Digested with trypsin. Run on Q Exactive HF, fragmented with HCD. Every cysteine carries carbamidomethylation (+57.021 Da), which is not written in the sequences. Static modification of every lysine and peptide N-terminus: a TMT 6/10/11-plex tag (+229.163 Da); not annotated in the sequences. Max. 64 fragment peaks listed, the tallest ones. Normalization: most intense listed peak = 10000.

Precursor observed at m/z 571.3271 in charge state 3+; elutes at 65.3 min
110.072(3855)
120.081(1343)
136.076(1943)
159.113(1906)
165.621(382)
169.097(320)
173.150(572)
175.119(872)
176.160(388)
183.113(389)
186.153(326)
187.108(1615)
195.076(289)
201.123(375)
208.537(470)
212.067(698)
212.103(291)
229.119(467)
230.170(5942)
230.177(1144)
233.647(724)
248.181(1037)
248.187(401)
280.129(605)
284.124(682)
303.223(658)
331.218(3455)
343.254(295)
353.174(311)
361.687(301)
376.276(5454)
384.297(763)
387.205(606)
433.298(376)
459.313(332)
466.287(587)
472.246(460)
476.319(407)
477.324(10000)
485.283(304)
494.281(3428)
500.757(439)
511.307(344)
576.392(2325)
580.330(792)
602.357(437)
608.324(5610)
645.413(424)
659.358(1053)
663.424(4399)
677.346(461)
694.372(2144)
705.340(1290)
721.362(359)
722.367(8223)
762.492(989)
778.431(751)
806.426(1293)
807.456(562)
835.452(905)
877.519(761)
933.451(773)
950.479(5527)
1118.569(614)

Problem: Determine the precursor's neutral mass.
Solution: The calculation (m/z − 1.00728) × 3 returns 1710.959 Da.

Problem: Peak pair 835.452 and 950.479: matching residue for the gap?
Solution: Between the peaks lies a gap of 115.027, matching aspartate (D), for which the residue mass is 115.027.

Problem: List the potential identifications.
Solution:
  TYNNLDVSVTK (almost certain)

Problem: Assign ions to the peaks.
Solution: 477.324 (y2+); 722.367 (b4+); 230.170 (intact tag); 608.324 (b3+); 950.479 (b6+); 376.276 (y1+); 663.424 (y4+); 331.218 (b1+); 494.281 (b2+); 576.392 (y3+); 694.372 (a4+); 136.076 (immonium Y); 159.113 (internal VS-CO); 187.108 (internal VS); 705.340 (b4-NH3+); 762.492 (y5+); 835.452 (b5+); 580.330 (a3+); 933.451 (b6-NH3+); 877.519 (y6+); 303.223 (a1+); 1118.569 (b8-H2O+); 466.287 (a2+); 807.456 (a5+); 229.119 (internal LD); 645.413 (y4-H2O+); 183.113 (internal VT-H2O); 201.123 (internal VT); 459.313 (y2-H2O+); 169.097 (internal VS-H2O)